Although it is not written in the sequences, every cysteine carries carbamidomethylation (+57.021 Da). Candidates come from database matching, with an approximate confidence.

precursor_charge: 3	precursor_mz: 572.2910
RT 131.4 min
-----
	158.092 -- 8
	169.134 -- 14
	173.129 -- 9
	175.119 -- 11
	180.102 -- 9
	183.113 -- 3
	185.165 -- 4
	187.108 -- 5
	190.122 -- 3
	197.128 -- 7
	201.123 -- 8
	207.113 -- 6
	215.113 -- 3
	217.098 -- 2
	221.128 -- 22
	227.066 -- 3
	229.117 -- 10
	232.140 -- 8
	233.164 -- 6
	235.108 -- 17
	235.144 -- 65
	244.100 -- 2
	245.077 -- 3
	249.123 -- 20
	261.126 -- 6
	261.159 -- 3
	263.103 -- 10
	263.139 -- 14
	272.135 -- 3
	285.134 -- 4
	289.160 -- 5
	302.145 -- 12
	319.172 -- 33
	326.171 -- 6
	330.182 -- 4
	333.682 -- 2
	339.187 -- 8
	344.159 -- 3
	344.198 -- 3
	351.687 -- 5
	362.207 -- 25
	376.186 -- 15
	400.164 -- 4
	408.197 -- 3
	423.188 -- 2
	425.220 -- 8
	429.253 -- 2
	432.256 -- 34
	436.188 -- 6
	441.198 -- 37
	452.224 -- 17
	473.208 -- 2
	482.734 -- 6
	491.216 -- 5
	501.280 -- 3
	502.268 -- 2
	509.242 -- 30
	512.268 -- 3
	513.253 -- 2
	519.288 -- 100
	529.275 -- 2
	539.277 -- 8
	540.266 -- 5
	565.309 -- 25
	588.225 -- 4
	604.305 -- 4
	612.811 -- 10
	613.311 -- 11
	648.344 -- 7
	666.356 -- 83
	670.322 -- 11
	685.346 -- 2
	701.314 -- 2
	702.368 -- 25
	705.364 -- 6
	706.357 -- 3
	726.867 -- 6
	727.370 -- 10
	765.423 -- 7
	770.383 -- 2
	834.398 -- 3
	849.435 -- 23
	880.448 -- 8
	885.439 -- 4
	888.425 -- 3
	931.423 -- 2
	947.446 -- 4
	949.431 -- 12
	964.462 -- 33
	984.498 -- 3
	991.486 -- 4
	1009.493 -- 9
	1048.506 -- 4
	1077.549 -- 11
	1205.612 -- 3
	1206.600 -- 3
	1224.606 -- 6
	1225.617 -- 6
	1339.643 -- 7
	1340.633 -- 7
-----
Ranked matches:
1. YVIDFLDFHIYNR (0.50)
2. YVIDFLDFHLYNR (0.50)
Observed mass: 1713.851 Da
Fragment assignments for the leading candidate:
175.12 y(1)
289.16 y(2)
452.22 y(3)
565.31 y(4)
702.37 y(5)
351.69 y(5)^2
849.44 y(6)
425.22 y(6)^2
964.46 y(7)
482.73 y(7)^2
1077.55 y(8)
539.28 y(8)^2
1224.61 y(9)
612.81 y(9)^2
1339.64 y(10)
670.32 y(10)^2
726.87 y(11)^2
263.14 b(2)
158.09 y(1)-NH3
272.14 y(2)-NH3
685.35 y(5)-NH3
1206.60 y(9)-H2O
235.14 a(2)
376.19 IDF internal
400.16 DFH internal
491.22 DFLD internal
613.31 y(9)^2 13C
727.37 y(11)^2 13C
1225.62 y(9) 13C

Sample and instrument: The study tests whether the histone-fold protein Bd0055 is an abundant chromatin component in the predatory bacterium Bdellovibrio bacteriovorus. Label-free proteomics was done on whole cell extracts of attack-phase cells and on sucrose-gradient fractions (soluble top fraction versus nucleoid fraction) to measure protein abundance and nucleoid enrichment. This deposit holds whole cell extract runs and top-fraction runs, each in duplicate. Proteolysis: trypsin. Fragmentation = HCD.